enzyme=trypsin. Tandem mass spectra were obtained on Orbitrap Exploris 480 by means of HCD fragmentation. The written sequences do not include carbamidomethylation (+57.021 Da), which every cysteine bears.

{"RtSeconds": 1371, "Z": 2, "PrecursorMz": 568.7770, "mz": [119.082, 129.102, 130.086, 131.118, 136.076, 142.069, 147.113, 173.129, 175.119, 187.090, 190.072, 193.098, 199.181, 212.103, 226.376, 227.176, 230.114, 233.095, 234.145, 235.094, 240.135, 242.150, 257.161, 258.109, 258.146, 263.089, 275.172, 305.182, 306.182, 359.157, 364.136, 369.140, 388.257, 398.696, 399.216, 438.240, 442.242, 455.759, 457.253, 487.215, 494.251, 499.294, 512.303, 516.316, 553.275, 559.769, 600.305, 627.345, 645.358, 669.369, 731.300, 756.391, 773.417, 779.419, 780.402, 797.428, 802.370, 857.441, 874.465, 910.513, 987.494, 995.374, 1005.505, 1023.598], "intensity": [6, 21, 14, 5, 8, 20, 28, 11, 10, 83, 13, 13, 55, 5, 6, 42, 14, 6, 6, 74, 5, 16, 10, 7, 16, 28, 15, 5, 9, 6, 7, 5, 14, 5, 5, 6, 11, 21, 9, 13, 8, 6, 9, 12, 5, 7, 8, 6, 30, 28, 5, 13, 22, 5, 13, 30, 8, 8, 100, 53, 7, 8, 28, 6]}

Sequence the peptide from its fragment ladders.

For precursor m/z 568.7770 and charge 2+: neutral mass 1135.539 Da.

Start at 19.018 (water plus a proton) and follow the y series from the C-terminus:
y1 147.113: +128.095 = K
y2 275.172: +128.059 = Q
y3 388.257: +113.085 = L/I
y4 516.316: +128.059 = Q
y5 645.358: +129.042 = E
y6 773.417: +128.059 = Q
y7 874.465: +101.048 = T
y8 1005.505: +131.040 = M
Step from the last y ion to MH+: 131.04 = M

Take a proton (1.007) as the start and read the b series from the N-terminus:
b2 263.089: +262.082 = a gap that could be D + F, or D + M(+15.99), or M + M
b3 364.136: +101.047 = T

Matched peptide: MMTQEQIQK. Calculated mass: 1135.537 Da. Telling L from I takes more than these masses.

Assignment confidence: 99%
Fragment annotation: 147.113 y1, 275.172 y2, 388.257 y3, 516.316 y4, 645.358 y5, 773.417 y6, 874.465 y7, 1005.505 y8, 263.089 b2, 364.136 b3, 129.102 y1-18, 130.086 y1-17, 257.161 y2-18, 258.146 y2-17, 499.294 y4-17, 627.345 y5-18, 756.391 y6-17, 857.441 y7-17, 987.494 y8-18, 494.251 y8-18(2+), 235.094 a2, 559.769 precursor-18(2+), 212.103 TQ-18 internal, 230.114 TQ internal, 233.095 MT internal, 242.150 QI internal, 258.109 QE internal, 359.157 TQE internal, 487.215 TQEQ internal